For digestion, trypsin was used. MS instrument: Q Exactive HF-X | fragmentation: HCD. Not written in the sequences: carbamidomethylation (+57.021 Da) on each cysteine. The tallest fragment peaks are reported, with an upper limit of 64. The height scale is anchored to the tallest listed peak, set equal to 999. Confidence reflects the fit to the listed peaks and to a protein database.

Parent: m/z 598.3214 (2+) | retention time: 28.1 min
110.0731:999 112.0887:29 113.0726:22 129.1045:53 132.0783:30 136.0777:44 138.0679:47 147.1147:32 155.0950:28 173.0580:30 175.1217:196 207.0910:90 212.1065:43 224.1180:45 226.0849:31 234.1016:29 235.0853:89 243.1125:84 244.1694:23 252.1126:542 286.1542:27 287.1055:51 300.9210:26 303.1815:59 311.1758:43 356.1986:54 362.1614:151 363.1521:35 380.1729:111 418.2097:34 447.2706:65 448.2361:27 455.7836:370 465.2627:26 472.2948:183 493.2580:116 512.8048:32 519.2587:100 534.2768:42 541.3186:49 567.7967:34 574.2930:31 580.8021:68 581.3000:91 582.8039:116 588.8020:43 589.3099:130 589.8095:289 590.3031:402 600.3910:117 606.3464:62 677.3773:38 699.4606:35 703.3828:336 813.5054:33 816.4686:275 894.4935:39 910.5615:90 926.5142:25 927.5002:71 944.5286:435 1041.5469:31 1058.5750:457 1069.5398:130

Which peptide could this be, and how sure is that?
{"HNQLLATNER": "99%"}

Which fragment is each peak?
110.07 → immonium H
112.09 → immonium R-NH3
175.12 → y1
224.12 → a2
234.10 → b2-H2O
235.09 → b2-NH3
243.11 → int. NQ
252.11 → b2
286.15 → y2-H2O
356.20 → int. NQL
362.16 → b3-H2O
380.17 → b3
418.21 → y3
465.26 → a4
493.26 → b4
519.26 → y4
589.31 → parent-H2O^2+
589.81 → parent-NH3^2+
590.30 → y5
606.35 → b5
677.38 → b6
703.38 → y6
816.47 → y7
926.51 → y8-H2O
927.50 → y8-NH3
944.53 → y8
1041.55 → y9-NH3
1058.58 → y9

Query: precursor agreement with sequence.
Since the calculated m/z is 598.3125, the error works out to +14.8 ppm.

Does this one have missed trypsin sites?
Missed sites: 0.

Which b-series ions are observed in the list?
b2, b3, b4, b5 and b6.